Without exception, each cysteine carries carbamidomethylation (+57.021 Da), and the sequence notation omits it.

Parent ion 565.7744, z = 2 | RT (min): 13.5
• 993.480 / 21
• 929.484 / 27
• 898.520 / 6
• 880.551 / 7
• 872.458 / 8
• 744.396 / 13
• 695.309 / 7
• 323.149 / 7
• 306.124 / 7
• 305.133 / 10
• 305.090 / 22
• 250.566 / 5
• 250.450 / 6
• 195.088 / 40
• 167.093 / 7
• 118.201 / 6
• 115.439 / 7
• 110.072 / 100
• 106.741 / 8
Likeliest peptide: HGQLQM(+15.99)SSAR
Assignment confidence: good
Mods: oxidation on M6
Elemental formula: C44H75N17O16S
Calculated monoisotopic mass: 1129.5298 Da
Share of listed intensity explained: 79%
Protein: UTP--glucose-1-phosphate uridylyltransferase (SMACR_04810, A0A8S8ZWD4)
Protein positions: 403-412
Protein's organism: Sordaria macrospora
Measured neutral mass: 1129.534 Da
Stretches of unproven order: Q5-R10
Ions assigned: 695.309 is y6, 993.480 is y9, 195.088 is b2, 323.149 is b3, 744.396 is y7-CH4SO, 872.458 is y8-CH4SO, 929.484 is y9-CH4SO, 305.133 is b3-H2O, 306.124 is b3-NH3, 167.093 is a2, 110.072 is immonium H

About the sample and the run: Species sampled: Sordaria macrospora. Conditions of this sample: genotype: wild type; medium: SWG medium. Protease for the digest: trypsin. Run on Q Exactive HF, fragmented with HCD.